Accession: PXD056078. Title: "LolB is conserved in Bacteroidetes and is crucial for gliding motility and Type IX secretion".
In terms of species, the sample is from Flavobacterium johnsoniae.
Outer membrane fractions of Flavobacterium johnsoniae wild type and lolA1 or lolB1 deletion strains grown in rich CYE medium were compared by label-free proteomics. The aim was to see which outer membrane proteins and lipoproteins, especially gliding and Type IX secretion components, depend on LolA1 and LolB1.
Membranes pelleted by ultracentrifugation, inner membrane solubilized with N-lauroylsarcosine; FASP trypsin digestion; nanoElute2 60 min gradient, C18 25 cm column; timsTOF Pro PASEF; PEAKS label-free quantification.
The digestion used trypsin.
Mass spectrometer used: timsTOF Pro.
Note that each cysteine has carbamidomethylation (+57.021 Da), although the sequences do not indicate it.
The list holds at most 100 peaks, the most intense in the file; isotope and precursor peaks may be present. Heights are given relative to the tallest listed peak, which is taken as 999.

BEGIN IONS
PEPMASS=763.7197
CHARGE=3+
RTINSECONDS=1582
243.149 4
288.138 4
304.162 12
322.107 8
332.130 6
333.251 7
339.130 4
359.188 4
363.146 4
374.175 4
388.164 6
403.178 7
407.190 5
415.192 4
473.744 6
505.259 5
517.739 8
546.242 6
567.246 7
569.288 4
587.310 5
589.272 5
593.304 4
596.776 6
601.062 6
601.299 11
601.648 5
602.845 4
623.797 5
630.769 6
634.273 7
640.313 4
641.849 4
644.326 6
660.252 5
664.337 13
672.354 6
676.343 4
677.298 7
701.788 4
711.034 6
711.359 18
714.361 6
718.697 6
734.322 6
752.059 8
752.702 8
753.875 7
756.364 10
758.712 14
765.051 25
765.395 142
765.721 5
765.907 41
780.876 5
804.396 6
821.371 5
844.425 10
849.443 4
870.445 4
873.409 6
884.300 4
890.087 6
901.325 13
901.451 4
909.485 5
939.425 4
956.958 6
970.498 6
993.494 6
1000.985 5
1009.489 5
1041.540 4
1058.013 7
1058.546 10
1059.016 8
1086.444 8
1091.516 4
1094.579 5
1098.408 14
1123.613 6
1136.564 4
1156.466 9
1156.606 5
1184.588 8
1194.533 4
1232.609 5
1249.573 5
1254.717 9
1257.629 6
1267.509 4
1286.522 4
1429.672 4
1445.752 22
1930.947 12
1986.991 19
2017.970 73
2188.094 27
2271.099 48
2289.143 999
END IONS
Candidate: TGLSENKDSALDIEQVREER [90%]
Mods: none
Chemical formula: C93H157N29O38
Monoisotopic mass: 2288.1244 Da
Intensity explained: 61%
Cleavages seen: 8 of 19
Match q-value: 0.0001
Source protein: Mobilization protein (Fjoh_3591, A5FDV6)
Protein positions: 101-120
Species: Flavobacterium johnsoniae
Observed mass: 2288.137 Da
Residues whose order the peaks leave open: G2-L3, K7-D12, I13-E18
Assignments: 304.162: y2, 1058.546: y8, 844.425: y14^2, 901.451: y15^2, 1930.947: y16, 2017.970: y17, 1009.489: y17^2, 2188.094: y19, 359.188: b4, 993.494: b18^2, 1058.013: b19^2, 415.192: y3-H2O, 1041.540: y8-NH3, 714.361: y12-NH3^2, 956.958: y16-H2O^2, 1000.985: y17-NH3^2, 2289.143: p